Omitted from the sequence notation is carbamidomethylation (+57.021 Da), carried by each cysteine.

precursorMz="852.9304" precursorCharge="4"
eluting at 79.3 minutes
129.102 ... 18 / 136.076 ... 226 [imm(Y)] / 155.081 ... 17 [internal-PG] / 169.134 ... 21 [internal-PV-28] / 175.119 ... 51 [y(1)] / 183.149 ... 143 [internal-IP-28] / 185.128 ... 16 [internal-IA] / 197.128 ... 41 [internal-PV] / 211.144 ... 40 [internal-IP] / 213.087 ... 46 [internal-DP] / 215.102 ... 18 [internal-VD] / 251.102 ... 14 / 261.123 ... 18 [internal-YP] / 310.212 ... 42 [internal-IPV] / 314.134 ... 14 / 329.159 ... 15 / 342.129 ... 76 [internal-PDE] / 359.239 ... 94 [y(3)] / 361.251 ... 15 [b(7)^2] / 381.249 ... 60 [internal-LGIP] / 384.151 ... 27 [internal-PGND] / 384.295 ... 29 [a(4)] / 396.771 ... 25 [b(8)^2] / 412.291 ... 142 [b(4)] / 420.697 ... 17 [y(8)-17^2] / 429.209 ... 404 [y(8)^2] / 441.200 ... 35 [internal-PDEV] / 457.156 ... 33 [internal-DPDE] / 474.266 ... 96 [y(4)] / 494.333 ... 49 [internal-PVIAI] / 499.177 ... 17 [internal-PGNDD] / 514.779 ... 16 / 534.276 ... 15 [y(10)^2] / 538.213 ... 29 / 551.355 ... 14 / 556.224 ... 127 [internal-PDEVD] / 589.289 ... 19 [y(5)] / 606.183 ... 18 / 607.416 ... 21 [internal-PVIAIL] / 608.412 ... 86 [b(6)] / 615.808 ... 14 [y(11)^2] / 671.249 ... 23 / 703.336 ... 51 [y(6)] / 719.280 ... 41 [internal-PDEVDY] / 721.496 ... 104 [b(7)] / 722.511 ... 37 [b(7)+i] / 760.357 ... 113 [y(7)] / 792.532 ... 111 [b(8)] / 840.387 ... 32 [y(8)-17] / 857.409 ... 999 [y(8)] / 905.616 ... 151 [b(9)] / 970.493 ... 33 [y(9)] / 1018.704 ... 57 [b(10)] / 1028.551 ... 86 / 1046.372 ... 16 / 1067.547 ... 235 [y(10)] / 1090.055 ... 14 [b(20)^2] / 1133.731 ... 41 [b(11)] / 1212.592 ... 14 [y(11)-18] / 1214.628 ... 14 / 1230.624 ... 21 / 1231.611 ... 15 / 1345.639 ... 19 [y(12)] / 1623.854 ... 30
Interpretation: KLGIPVIAILDTNCDPDEVDYPIPGNDDAIR
Estimated probability: 0.99
Formula: C149H238N38O51S
Theoretical neutral mass: 3407.6919 Da
Matched intensity: 92%
Bond coverage: 18 of 30
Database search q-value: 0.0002
Taxon: Mycobacterium tuberculosis

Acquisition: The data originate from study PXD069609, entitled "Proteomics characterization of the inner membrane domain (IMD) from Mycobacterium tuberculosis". Origin (species): Mycobacterium tuberculosis TBR27. Proteins were proteolysed with trypsin. Tandem mass spectra were obtained on Q Exactive.